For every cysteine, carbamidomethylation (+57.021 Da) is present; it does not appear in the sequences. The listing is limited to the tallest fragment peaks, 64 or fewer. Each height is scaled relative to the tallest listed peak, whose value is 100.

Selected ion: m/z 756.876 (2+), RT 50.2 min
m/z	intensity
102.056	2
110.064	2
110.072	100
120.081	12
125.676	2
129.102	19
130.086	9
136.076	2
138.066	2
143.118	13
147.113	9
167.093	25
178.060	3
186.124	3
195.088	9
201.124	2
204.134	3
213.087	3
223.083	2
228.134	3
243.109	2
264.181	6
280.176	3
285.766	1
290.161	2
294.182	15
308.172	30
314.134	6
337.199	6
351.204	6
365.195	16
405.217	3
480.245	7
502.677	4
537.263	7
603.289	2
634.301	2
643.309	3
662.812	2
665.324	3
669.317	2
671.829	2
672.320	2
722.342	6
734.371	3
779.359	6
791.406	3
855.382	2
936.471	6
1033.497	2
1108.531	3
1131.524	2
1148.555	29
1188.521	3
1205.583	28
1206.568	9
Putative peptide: unidentified

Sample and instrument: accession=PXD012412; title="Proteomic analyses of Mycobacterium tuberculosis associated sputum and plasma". The study's record names Mycobacterium tuberculosis and Homo sapiens. Sample conditions: extract: FASP tryptic digest. The protein sample was treated with trypsin for digestion. Measured on Q Exactive (HCD).